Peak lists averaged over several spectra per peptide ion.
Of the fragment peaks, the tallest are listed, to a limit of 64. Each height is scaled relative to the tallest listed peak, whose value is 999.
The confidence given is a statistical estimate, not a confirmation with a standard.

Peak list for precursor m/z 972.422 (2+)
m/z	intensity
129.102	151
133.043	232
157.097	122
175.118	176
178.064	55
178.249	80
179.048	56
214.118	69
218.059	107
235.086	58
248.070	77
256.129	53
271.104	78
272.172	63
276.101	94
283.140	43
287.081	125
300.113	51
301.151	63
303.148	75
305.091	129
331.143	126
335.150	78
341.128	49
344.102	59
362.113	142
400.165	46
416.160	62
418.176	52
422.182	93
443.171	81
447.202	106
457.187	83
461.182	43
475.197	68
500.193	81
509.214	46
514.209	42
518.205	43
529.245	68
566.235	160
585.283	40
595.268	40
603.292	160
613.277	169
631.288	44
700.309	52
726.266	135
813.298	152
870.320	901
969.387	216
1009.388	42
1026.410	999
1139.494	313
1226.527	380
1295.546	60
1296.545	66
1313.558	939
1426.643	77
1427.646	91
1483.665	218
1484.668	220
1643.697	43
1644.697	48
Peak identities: 175.118 = y1 +R | 335.150 = y2 +C[Carbamidomethyl] | 422.182 = y3 +S | 509.214 = y4 +S | 566.235 = y5 +G | 726.266 = y6 +C[Carbamidomethyl] | 813.298 = y7 +S | 870.320 = y8 +G | 969.387 = y9 +V | 1026.410 = y10 +G | 1139.494 = y11 +L | 1226.527 = y12 +S | 1313.558 = y13 +S | 1426.643 = y14 +I | 1483.665 = y15 +G | 1643.697 = y16 +C[Carbamidomethyl] | 157.097 = b2 +GV | 214.118 = b3 +G | 301.151 = b4 +S | 461.182 = b5 +C[Carbamidomethyl] | 518.205 = b6 +G | 631.288 = b7 +I | 1009.388 = y10-NH3 | 1295.546 = y13-H2O | 283.140 = b4-H2O | 443.171 = b5-H2O | 500.193 = b6-H2O | 613.277 = b7-H2O | 700.309 = b8-H2O | 129.102 = a2 | 603.292 = a7 | 218.059 = internal C[Carbamidomethyl]G | 248.070 = internal SC[Carbamidomethyl] | 287.081 = internal GSC[Carbamidomethyl]-H2O | 305.091 = internal GSC[Carbamidomethyl] | 331.143 = internal C[Carbamidomethyl]GI | 362.113 = internal GSC[Carbamidomethyl]G | 418.176 = internal SC[Carbamidomethyl]GI | 133.043 = imm C(cam) | 1296.545 = y13-H2O 13C | 1427.646 = y14 13C | 1484.668 = y15 13C | 1644.697 = y16 13C
Possible identities: {"GVGSC[Carbamidomethyl]GISSLGVGSC[Carbamidomethyl]GSSC[Carbamidomethyl]R": "99%"}
Modified residues: carbamidomethylation on C5, carbamidomethylation on C15 and carbamidomethylation on C19
Formula: C73H126N26O30S3
Calculated monoisotopic mass: 1942.8295 Da
Share of listed intensity explained: 85%
Protein match: Keratin, type II cuticular Hb1 (KRT81, Q14533)
Location: 484-503
Species: Homo sapiens
Residues whose order the peaks leave open: G1-V2

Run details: The biological source of the sample is Homo sapiens. Fragmentation mode: HCD.